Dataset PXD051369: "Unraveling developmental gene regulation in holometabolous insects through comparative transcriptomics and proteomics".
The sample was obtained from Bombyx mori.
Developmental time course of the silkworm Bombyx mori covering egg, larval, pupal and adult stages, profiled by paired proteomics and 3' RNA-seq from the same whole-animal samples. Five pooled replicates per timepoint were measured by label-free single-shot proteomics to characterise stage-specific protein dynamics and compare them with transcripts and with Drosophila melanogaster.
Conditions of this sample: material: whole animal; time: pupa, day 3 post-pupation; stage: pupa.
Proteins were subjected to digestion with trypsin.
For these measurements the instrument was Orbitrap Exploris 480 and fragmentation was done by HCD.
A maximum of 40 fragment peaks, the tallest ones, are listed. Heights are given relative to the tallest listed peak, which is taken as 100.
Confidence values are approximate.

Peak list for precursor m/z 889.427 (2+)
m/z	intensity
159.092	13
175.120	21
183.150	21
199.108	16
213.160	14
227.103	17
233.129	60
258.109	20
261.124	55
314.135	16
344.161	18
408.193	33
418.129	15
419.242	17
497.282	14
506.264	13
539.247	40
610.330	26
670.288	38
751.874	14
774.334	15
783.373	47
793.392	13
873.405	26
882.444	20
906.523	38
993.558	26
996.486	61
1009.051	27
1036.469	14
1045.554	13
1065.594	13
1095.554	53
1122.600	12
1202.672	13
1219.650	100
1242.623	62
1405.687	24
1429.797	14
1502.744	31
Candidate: SSTPYFVNVLMGGYDK, 99%
Chemical formula: C81H120N18O25S
Calculated mass: 1776.8393 Da
Intensity explained: 41%
Cleavages seen: 9 of 15
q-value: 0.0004
Protein match: Proteasome subunit beta (A0A8R2ALT7)
Species: Bombyx mori
Stretches of unproven order: S1-T3, G12-K16
What each peak is:
  258.11 b3-H2O
  408.19 int(PYF)
  539.25 y5
  670.29 y6
  751.87 y13++
  783.37 y7
  793.39 y14-H2O++
  882.44 y8
  996.49 y9
  1095.55 y10
  1242.62 y11
  1405.69 y12
  1502.74 y13